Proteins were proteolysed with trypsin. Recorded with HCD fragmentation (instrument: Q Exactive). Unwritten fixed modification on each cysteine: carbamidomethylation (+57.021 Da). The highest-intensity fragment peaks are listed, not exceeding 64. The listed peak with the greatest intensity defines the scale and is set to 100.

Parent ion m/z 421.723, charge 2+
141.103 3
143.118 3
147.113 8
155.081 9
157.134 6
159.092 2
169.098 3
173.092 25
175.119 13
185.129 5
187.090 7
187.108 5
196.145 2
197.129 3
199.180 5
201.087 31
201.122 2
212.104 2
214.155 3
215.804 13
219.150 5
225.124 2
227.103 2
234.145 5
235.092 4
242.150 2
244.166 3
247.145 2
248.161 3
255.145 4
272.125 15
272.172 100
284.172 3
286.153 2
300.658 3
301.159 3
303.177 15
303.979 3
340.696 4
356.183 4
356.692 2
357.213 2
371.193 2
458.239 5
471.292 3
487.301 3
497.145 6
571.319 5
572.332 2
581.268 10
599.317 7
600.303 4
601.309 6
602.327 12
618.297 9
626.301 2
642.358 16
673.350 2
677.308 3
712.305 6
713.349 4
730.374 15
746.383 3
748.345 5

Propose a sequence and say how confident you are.
AEALADPR
Confidence in the match: confident

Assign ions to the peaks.
y1+ at 175.119, y2+ at 272.172, y4+ at 458.239, y5+ at 571.319, y6+ at 642.358, b2+ at 201.087, b3+ at 272.125, y2-NH3+ at 255.145, a2+ at 173.092, int. AL-CO at 157.134, int. AL at 185.129, int. ALAD at 371.193

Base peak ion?
At m/z 272.172 the ion is y2+, which denotes the last 2 residues (PR), charge 1+.

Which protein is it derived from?
Coiled-coil domain containing 8 (CCDC8, Q5BIM6), residues 379 to 386; the same sequence is also encoded elsewhere (other genes: 1).

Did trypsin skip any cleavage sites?
The peptide contains none.

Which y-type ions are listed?
y1, y2, y4, y5 and y6.